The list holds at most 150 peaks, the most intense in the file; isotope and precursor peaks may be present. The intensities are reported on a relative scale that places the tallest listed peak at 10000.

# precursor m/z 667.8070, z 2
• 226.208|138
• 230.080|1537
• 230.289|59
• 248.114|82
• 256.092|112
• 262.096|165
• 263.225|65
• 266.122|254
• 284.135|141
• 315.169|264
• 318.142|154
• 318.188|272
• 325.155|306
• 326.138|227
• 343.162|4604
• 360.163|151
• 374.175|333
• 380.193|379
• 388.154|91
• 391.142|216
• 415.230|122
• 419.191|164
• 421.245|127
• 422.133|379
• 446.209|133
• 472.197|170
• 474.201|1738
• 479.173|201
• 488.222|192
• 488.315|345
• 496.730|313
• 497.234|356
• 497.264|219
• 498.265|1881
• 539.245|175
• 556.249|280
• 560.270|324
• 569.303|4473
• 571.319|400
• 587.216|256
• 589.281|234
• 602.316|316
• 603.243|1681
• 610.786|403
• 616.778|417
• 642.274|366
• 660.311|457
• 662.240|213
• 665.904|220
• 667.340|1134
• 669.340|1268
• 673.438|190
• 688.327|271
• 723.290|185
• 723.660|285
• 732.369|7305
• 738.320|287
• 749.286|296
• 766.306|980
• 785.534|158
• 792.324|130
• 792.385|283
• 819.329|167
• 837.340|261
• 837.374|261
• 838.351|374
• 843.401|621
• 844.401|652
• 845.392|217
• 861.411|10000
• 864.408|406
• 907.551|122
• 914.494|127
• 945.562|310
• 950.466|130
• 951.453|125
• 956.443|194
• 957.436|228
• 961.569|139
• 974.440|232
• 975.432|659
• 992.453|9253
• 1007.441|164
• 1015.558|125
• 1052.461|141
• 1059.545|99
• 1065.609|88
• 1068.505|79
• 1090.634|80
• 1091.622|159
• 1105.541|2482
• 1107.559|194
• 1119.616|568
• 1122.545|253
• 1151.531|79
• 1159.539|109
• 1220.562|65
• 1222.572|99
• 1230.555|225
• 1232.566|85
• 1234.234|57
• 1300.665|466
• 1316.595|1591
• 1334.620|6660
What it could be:
1. NDLMEYAK(+86.04)QH [high, 90%]
PTMs: hydroxyisobutyrylation on K8
Precursor error: +1.6 ppm
Source protein: Argininosuccinate synthase (Ass1, P16460)
Species: Mus musculus
Measured neutral mass: 1333.599 Da
Peptide ends: one end was not made by the enzyme
Residues the ladder does not order: Q9-H10
Peak assignments: 284.135 y2 +QH, 498.265 y3 +K(+86.04), 569.303 y4 +A, 732.369 y5 +Y, 861.411 y6 +E, 992.453 y7 +M, 496.730 y7(2+), 1105.541 y8 +L, 1220.562 y9 +D, 610.786 y9(2+), 230.080 b2 +ND, 343.162 b3 +L, 474.201 b4 +M, 603.243 b5 +E, 766.306 b6 +Y, 837.340 b7 +A, 843.401 y6-H2O, 974.440 y7-H2O, 975.432 y7-NH3, 488.222 y7-NH3(2+), 325.155 b3-H2O, 326.138 b3-NH3, 749.286 b6-NH3, 819.329 b7-H2O, 315.169 a3, 446.209 a4, 374.175 LME internal, 497.234 y7(2+) isotope, 844.401 y6-H2O isotope

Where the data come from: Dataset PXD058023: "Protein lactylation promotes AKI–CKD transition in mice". Source species: Mus musculus. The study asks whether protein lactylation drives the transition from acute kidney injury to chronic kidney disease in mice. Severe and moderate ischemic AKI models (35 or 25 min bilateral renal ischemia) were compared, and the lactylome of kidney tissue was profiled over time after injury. Peptides were generated by digestion with trypsin. Mass spectrometer: timsTOF Pro. The software merged each recognised isotope cluster into one peak at charge 1.